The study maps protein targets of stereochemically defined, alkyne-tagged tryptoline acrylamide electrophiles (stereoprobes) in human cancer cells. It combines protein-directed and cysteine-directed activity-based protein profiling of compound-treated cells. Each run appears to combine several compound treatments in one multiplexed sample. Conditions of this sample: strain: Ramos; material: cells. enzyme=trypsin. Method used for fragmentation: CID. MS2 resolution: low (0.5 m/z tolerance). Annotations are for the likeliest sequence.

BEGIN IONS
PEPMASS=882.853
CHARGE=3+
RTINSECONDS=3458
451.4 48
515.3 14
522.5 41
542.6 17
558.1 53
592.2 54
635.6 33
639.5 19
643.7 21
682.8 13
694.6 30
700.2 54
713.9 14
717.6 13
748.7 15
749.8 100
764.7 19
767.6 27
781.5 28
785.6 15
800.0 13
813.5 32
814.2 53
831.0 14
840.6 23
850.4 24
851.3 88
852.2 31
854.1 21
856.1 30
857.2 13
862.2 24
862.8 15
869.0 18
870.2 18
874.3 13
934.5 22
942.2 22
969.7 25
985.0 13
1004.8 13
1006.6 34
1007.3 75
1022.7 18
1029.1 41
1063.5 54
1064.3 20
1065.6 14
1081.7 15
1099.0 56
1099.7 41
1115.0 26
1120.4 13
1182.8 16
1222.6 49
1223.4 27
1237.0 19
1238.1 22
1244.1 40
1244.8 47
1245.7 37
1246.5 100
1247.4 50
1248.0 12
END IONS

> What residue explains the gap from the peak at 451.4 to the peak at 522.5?
That is a gap of 71.1, so it matches alanine (A) (residue mass 71.0).

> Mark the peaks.
451.4 y1; 522.5 y2; 635.6 y3; 643.7 b5(2+); 700.2 b6(2+); 749.8 b7(2+); 764.7 y4; 813.5 b8(2+); 874.3 y12(2+); 942.2 b10(2+); 1006.6 b11(2+); 1063.5 b12(2+); 1099.0 b13(2+)

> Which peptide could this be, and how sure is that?
[TMTpro]-K[TMTpro]YQEQLVQEQELAK[TMTpro]
Confidence: 99%
Alternatives: none

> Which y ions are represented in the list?
y1, y2, y3, y4 and y12.

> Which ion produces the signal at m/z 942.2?
Identity of m/z 942.2: b10(2+) - the first 10 residues (KYQEQLVQEQ), charge 2+.

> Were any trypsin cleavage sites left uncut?
1; cleavage was missed after K1.

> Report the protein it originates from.
Condensin-2 complex subunit D3 (NCAPD3, P42695), residues 1258 to 1271.